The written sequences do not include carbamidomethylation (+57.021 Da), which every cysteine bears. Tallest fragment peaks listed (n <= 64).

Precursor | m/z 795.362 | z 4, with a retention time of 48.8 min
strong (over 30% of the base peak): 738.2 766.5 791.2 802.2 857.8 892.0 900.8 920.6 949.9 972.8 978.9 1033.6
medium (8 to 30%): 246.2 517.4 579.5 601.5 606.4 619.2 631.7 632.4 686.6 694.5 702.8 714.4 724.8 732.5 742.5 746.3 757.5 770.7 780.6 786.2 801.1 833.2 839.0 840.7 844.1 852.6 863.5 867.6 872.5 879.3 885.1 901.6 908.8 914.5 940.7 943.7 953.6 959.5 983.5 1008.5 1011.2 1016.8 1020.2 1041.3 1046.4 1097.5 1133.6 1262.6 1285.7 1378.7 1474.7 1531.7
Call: MNSSSTGNLDRAGSPTAGPDGGDGPHYGLSFR, 99%
PTMs: none; Chemical formula: C131H200N42O49S; Calculated mass: 3177.4170 Da; Explained intensity: 49%; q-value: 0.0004; From protein: BAR/IMD domain-containing adapter protein 2-like isoform X1 (LOC110078518, A0A6J0TJ47); Residues: 453-484; Taxon: Pogona vitticeps; Order not shown by the fragments: S5-T6, L9-R11, G13-S14, P19-D20, G21-D23, G24-P25, G28-R32
Fragment matches:
920.6  y28+++
949.9  b20-H2O++ or y29+++
857.8  y26+++
766.5  y15++
900.8  y18++
738.2  y14++ or b15++
791.2  parent-H2O++++
802.2  y16++
1033.6  y9
972.8  y20++
517.4  y9++
1016.8  y31+++
852.6  y17++
742.5  y6
1378.7  b14
579.5  y5
246.2  b2
1531.7  y15
1262.6  y12
839.0  y25+++
879.3  y7
1008.5  y21++
801.1  y24+++
1474.7  y14
867.6  b27+++

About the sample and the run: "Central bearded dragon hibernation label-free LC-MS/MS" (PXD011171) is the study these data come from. The sample was obtained from Pogona vitticeps. Enzyme: trypsin. Acquired on Orbitrap Fusion Lumos. The fragment scans are low resolution (about ±0.5 m/z).